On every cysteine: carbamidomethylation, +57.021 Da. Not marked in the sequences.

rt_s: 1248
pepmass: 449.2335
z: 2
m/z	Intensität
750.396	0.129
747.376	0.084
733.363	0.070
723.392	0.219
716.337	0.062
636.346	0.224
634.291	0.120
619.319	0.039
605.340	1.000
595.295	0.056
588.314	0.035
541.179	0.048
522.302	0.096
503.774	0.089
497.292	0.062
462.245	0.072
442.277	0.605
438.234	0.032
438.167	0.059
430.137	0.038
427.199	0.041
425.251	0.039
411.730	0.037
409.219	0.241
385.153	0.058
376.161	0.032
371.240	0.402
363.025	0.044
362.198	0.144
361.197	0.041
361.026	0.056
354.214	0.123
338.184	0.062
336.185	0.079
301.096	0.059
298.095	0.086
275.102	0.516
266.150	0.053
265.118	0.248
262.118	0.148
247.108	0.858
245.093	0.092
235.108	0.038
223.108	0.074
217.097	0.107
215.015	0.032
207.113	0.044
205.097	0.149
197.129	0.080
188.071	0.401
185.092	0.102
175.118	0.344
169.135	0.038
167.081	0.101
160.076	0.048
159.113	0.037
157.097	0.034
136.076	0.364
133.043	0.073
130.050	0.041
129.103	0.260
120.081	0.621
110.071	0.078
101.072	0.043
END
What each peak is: 120.081 is immonium F, 136.076 is immonium Y, 175.118 is y1, 245.093 is b2-NH3, 262.118 is b2, 338.184 is y2, 376.161 is b3, 409.219 is y3, 522.302 is y4, 619.319 is y5-NH3, 636.346 is y5, 733.363 is y6-NH3, 750.396 is y6
Shortlist:
1. FNNIAYR - 99%
Modified residues: none; Precursor mass error: +2.2 ppm; Intensity explained: 25%; Stretches of unproven order: none

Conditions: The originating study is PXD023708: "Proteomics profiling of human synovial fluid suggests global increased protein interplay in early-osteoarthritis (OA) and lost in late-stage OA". Sample: Homo sapiens. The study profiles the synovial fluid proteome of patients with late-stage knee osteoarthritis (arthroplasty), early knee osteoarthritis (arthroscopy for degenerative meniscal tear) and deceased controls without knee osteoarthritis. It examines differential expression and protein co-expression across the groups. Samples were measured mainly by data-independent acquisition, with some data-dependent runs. Sample conditions: material: synovial fluid; clinical group: knee osteoarthritis. The sample was digested using trypsin. Fragmentation was carried out by HCD, with Q Exactive HF-X as the instrument.